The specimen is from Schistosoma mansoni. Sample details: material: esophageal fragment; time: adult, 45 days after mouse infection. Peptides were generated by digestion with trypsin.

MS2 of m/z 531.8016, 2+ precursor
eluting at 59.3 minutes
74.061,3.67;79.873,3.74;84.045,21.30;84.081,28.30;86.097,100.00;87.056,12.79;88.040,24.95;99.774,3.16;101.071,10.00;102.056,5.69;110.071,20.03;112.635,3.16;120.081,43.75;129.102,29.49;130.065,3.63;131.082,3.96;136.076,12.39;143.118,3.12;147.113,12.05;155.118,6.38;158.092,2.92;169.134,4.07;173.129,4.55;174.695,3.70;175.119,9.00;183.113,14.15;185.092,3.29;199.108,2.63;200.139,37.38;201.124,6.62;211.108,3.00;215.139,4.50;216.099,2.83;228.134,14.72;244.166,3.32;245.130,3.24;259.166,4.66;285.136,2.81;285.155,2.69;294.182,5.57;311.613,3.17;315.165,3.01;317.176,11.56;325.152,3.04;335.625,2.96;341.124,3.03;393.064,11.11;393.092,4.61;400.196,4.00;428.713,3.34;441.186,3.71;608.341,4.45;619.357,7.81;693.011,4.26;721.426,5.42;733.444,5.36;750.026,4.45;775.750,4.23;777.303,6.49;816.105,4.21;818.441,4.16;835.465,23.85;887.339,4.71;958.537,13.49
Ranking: {"NLNLNSLFK": "99%"}
PTMs: none | Monoisotopic mass: 1061.5869 Da | Precursor mass error: +1.6 ppm | Explained intensity: 56% | Measured neutral mass: 1061.589 Da | Order not fixed by the main ion series: N1-L2, N5-L7
Identified fragments:
84.081,immonium K-NH3
86.097,immonium L/I
87.056,a1
120.081,immonium F
129.102,y1-H2O
147.113,y1
173.129,internal-SL-CO
183.113,internal-SL-H2O
200.139,a2
201.124,internal-SL
211.108,b2-NH3
228.134,b2
294.182,y2
315.165,internal-LNS
325.152,b3-NH3
608.341,y5
721.426,y6
818.441,y7-NH3
835.465,y7